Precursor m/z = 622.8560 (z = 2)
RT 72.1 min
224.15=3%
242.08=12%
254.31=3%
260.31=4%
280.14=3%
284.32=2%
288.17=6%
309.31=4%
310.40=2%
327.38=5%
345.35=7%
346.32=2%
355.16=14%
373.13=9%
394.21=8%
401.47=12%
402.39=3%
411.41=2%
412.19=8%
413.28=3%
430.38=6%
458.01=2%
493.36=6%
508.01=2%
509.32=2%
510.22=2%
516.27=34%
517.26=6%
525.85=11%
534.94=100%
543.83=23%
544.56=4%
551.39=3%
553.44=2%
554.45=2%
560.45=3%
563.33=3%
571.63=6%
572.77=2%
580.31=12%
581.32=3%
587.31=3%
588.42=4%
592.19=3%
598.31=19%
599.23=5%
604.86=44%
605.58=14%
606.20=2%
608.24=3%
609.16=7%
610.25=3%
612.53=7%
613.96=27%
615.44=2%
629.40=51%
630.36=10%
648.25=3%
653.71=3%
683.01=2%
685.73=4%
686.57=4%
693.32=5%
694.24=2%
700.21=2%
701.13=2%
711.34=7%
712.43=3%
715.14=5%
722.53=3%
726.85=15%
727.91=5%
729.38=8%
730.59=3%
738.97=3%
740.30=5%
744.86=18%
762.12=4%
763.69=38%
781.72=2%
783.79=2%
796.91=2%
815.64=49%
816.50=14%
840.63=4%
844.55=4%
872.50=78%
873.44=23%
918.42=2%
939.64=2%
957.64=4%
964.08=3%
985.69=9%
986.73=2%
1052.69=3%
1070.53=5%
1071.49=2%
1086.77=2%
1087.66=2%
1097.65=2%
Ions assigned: [(288.17, "y2 +LR"), (401.47, "y3 +L"), (516.27, "y4 +D"), (629.40, "y5 +I"), (815.64, "y6 +W"), (872.50, "y7 +G"), (985.69, "y8 +L"), (1086.77, "y9 +T"), (543.83, "y9++"), (373.13, "b4"), (729.38, "b7 +GWI"), (844.55, "b8 +D"), (957.64, "b9 +L"), (1070.53, "b10 +L"), (534.94, "y9-H2O++"), (242.08, "b3-H2O"), (355.16, "b4-H2O"), (412.19, "b5-H2O"), (598.31, "b6-H2O"), (711.34, "b7-H2O"), (613.96, "precursor-H2O++"), (402.39, "y3 isotope"), (413.28, "b5-H2O isotope"), (517.26, "y4 isotope"), (599.23, "b6-H2O isotope"), (630.36, "y5 isotope"), (712.43, "b7-H2O isotope"), (816.50, "y6 isotope"), (873.44, "y7 isotope"), (986.73, "y8 isotope"), (1071.49, "b10 isotope")]
Interpretation: ASTLGWIDLLR (0.99)
PTMs: none; Molecular formula: C57H93N15O16; Calculated mass: 1243.6925 Da; Explained intensity: 61%; Bonds covered: 9 of 10; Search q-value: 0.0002; Protein match: Ribulose bisphosphate carboxylase large chain (cbbL, A0A1E7YS71); Protein positions: 332-342

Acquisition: Organism(s): Acidithiobacillus caldus. Proteins were subjected to digestion with trypsin. The spectra come from LTQ Orbitrap Elite, and fragmentation was by CID. Low-resolution MS/MS; allow 0.5 m/z on fragment masses.